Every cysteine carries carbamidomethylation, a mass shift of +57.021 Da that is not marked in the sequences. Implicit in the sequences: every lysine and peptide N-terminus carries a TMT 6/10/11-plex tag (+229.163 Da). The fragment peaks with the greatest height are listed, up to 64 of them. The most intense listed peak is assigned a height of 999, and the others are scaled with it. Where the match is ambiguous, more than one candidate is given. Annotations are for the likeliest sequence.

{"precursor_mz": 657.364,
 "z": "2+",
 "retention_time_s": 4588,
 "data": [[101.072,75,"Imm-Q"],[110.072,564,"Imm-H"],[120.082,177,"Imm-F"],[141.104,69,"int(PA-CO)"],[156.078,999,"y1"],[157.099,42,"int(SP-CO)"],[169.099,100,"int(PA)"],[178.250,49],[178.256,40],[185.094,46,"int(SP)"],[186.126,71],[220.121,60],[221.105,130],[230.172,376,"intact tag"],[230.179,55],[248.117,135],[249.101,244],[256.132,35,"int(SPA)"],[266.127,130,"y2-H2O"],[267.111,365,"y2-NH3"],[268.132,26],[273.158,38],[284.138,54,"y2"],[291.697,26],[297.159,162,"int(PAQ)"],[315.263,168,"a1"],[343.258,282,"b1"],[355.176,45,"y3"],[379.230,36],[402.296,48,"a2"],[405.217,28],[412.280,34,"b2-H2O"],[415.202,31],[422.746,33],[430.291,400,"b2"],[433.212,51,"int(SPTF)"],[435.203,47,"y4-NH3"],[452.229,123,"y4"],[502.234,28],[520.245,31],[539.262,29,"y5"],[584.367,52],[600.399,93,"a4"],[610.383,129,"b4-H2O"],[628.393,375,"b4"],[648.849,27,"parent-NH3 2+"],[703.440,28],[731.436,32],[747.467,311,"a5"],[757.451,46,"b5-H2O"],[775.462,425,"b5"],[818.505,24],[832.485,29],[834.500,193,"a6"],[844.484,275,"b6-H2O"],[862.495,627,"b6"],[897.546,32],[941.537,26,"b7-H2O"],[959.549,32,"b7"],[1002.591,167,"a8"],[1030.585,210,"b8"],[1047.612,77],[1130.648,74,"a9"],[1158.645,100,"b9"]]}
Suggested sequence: ISPTFSPAQH
ID confidence: 99%
Other candidates: none found
Mods: only the fixed ones
Molecular formula: C57[13C]4H93N14[15N]O17
Calculated mass: 1312.6978 Da
Share of listed intensity explained: 85%
Bonds covered: 8 of 9
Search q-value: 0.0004
Protein match: Tryptophan synthase beta chain (trpB, B8FVH6)
Residues: 368-377
Specificity: one end was not made by the enzyme
Order not shown by the fragments: P3-T4

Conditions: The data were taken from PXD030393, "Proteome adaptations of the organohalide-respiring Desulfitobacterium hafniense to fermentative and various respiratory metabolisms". Sample from Desulfitobacterium hafniense DCB-2. Sample conditions: strain: DCB-2; material: cells; extract: OFF-Gel peptide fraction; fraction: 10. The enzyme used for digestion was trypsin. Fragmentation by HCD; spectra measured on Orbitrap Fusion Lumos.